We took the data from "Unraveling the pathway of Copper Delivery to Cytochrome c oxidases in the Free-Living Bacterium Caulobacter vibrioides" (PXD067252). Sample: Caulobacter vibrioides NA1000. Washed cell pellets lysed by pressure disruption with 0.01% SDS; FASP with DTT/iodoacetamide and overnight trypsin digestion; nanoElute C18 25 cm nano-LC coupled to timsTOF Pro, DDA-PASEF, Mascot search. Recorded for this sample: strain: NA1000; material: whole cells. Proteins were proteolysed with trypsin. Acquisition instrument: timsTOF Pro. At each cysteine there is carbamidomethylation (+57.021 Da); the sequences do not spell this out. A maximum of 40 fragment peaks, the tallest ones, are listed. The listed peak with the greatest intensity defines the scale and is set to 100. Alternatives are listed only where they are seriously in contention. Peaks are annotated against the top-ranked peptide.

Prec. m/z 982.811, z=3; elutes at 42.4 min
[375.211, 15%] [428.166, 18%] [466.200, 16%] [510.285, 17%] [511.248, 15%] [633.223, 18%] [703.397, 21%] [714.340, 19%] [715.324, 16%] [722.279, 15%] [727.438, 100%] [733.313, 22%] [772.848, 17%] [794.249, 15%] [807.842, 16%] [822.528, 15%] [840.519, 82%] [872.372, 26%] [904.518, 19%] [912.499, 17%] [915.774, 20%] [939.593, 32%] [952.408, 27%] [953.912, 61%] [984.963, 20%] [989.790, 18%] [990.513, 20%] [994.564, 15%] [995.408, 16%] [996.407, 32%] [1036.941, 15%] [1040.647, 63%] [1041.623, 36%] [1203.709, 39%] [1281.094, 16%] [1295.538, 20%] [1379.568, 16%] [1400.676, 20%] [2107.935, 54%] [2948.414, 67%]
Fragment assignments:
727.44	y7
840.52	y8 +L
939.59	y9 +V
1040.65	y10 +T
1203.71	y11 +Y
872.37	b15++
953.91	b16++ +Y
1400.68	b25++
822.53	y8-H2O
995.41	b17-H2O++
466.20	int(SNYT)
Top hit: GQPIYHYMGCSTFSNYTVLPEIAVAK
Reliability: 60%
Not ruled out: none